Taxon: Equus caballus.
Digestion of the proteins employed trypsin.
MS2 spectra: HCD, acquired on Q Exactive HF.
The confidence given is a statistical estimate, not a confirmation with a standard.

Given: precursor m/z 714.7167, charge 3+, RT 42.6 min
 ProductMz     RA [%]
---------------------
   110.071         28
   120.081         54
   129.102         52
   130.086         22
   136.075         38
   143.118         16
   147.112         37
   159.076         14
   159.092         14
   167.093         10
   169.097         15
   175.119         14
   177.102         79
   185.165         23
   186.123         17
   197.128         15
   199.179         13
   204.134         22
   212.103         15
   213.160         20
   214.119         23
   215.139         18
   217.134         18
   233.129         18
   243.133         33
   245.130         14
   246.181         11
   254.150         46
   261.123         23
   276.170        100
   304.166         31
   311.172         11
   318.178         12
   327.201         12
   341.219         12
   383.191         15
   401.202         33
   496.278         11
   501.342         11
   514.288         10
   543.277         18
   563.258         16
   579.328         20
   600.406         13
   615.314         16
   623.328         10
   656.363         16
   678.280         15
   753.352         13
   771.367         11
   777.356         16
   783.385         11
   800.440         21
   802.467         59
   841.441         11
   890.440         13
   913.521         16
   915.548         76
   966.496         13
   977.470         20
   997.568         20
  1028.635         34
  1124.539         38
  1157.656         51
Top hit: [+57.0215]-SPPYISSPVPFLGHAIAFGK (possible)
Observed mass: 2141.128 Da
Fragment assignments: 147.112 [y_1 +K]; 204.134 [y_2 +G]; 800.440 [y_8]; 913.521 [y_9 +L]; 1157.656 [y_11 +PF]; 579.328 [y_11 2+]; 615.314 [b_5]; 129.102 [y_1-H2O]; 130.086 [y_1-NH3]; 186.123 [y_2-H2O]; 771.367 [b_7-H2O]; 214.119 [a_2]; 311.172 [a_3]; 623.328 [PFLGHA internal]; 110.071 [imm H]; 120.081 [imm F]; 136.075 [imm Y]